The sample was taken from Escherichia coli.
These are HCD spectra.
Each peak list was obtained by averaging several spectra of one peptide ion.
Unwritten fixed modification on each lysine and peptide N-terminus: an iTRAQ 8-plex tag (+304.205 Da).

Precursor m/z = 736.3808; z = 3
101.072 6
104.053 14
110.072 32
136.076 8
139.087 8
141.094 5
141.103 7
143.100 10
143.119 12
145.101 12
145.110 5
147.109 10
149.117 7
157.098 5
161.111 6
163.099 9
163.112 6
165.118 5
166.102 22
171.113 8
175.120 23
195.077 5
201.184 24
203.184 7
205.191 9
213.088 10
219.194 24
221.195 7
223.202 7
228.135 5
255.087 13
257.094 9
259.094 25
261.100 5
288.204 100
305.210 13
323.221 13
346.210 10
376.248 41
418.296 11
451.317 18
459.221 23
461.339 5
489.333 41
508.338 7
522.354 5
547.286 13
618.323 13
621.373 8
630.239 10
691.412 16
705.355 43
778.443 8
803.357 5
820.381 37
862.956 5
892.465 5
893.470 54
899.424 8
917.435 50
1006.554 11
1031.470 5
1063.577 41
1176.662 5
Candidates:
1. AIMASDLGLNPN(+0.98)SAGSDIR: 99%
Formula: C85[13C]7H155N26[15N]O33S
Monoisotopic mass: 2206.1207 Da
Intensity explained: 61%
Bonds covered: 15 of 18
Protein's organism: Escherichia coli
Identified fragments: {"y2": 288.204, "b6": 893.470, "y9": 917.435, "y7": 705.355, "b1": 376.248, "b2": 489.333, "b8": 1063.577, "y8": 820.381, "y1": 175.120, "y9 2+": 459.221, "b4": 691.412, "imm. M": 104.053, "y6": 618.323, "y5": 547.286, "whole tag": 305.210, "LG-CO internal": 143.119, "b7": 1006.554, "PN(+0.98) internal": 213.088, "b5": 778.443, "LG internal": 171.113, "y9-H2O": 899.424, "b9": 1176.662, "y8-NH3": 803.357, "LN internal": 228.135, "y10": 1031.470, "a2": 461.339}